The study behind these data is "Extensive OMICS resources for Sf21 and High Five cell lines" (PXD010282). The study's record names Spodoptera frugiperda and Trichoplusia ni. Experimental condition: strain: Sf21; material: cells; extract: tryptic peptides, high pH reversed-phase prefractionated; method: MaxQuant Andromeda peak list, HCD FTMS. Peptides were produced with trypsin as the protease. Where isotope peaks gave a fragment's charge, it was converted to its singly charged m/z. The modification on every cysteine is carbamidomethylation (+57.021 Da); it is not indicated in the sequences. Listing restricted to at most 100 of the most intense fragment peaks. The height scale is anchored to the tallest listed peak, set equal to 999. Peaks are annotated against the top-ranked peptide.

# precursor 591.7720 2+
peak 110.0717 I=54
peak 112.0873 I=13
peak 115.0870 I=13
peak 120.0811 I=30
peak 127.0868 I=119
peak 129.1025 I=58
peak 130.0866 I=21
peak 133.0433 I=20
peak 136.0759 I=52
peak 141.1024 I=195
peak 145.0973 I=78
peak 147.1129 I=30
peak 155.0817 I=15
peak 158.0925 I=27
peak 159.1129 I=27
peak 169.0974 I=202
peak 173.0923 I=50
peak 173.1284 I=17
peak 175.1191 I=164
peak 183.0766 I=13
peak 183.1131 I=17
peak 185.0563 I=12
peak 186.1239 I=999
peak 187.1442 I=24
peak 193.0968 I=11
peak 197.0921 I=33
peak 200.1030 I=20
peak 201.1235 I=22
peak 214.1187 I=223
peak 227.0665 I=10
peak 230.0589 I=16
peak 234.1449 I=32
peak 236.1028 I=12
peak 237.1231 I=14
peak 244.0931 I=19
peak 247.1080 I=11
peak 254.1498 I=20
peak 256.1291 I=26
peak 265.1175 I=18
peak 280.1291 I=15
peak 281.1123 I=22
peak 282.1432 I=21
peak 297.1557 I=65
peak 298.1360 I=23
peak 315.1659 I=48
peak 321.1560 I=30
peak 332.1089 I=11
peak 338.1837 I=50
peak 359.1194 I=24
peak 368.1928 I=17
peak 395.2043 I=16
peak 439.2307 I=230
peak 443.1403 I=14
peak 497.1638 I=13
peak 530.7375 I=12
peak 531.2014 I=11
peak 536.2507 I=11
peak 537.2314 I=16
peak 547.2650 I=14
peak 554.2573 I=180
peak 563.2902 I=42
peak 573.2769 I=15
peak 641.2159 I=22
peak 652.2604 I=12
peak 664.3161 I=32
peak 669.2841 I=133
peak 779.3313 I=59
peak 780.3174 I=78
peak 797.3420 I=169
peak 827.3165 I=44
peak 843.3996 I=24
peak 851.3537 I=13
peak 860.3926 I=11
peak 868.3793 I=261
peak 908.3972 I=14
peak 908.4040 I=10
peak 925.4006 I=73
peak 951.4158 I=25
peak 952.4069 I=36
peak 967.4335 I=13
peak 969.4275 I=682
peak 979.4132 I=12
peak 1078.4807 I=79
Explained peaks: [(175.1191, "y1"), (338.1837, "y2"), (439.2307, "y3"), (554.2573, "y4"), (669.2841, "y5"), (797.3420, "y6"), (868.3793, "y7"), (969.4275, "y8"), (214.1187, "b2"), (315.1659, "b3"), (158.0925, "y1-NH3"), (321.1560, "y2-NH3"), (536.2507, "y4-H2O"), (537.2314, "y4-NH3"), (652.2604, "y5-NH3"), (779.3313, "y6-H2O"), (780.3174, "y6-NH3"), (851.3537, "y7-NH3"), (951.4158, "y8-H2O"), (952.4069, "y8-NH3"), (197.0921, "b2-NH3"), (297.1557, "b3-H2O"), (298.1360, "b3-NH3"), (368.1928, "b4-H2O"), (186.1239, "a2"), (145.0973, "int TA-CO"), (155.0817, "int TA-H2O"), (173.0923, "int TA"), (173.1284, "int VT-CO"), (183.1131, "int VT-H2O"), (200.1030, "int AQ"), (201.1235, "int VT"), (237.1231, "int TY-CO"), (244.0931, "int QD"), (247.1080, "int TY-H2O"), (265.1175, "int TY"), (332.1089, "int DDT"), (359.1194, "int QDD"), (112.0873, "imm. R-NH3"), (136.0759, "imm. Y")]
Proposed peptide: NVTAQDDTYR
Est. probability: 99%
Competing matches: none found
Modifications: none; Chemical formula: C48H75N15O20; Mass error: -1.5 ppm; Matched intensity: 73%; Cleavages seen: 8 of 9; Precursor neutral mass: 1181.529 Da